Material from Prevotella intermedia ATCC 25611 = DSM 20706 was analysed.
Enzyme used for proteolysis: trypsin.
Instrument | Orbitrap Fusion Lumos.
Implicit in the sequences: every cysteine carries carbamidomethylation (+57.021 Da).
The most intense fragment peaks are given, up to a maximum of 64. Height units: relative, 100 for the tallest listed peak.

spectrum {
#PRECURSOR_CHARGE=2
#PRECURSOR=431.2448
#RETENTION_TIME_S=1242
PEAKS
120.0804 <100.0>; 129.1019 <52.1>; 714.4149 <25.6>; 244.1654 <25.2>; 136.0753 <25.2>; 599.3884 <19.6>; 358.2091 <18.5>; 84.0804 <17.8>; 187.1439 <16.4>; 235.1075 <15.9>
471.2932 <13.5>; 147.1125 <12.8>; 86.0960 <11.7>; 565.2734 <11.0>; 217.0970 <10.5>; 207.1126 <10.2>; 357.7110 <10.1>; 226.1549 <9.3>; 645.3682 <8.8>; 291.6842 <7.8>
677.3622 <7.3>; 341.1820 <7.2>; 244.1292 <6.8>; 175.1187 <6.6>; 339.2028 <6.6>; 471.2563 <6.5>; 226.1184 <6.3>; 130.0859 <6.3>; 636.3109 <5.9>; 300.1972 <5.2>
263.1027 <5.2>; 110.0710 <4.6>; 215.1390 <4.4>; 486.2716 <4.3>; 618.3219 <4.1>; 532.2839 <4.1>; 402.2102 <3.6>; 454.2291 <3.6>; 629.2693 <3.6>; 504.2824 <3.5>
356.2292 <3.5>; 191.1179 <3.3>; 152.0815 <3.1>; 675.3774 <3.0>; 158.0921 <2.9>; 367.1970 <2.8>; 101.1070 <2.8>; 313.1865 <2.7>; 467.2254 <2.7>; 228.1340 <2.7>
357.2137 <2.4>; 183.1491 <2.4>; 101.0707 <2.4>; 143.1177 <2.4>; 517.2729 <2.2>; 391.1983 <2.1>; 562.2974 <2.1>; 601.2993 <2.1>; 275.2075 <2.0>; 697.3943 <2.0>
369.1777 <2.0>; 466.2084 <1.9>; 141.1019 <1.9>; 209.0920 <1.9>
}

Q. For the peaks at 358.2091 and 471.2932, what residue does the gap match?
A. The interval measures 113.0841 and matches leucine or isoleucine (L/I), residue mass 113.0841.

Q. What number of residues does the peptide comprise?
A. 7 residues in total.

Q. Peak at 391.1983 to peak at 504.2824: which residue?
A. The residue matching the gap of 113.0841 is leucine or isoleucine (L/I), residue mass 113.0841.

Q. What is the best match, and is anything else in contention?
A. FDKINPK 0.99

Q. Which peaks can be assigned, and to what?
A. 84.0804 = immonium K-NH3, 86.0960 = immonium L/I, 101.1070 = immonium K, 120.0804 = immonium F, 129.1019 = y1-H2O, 130.0859 = y1-NH3, 147.1125 = y1, 226.1549 = y2-H2O, 228.1340 = internal IN, 235.1075 = a2, 244.1292 = b4-NH3^2, 244.1654 = y2, 263.1027 = b2, 291.6842 = y5-NH3^2, 300.1972 = y5^2, 341.1820 = y3-NH3, 356.2292 = internal KIN, 357.2137 = internal DKI, 357.7110 = y6^2, 358.2091 = y3, 391.1983 = b3, 471.2563 = internal DKIN, 471.2932 = y4, 486.2716 = b4-H2O, 504.2824 = b4, 599.3884 = y5, 601.2993 = b5-NH3, 618.3219 = b5, 697.3943 = y6-NH3, 714.4149 = y6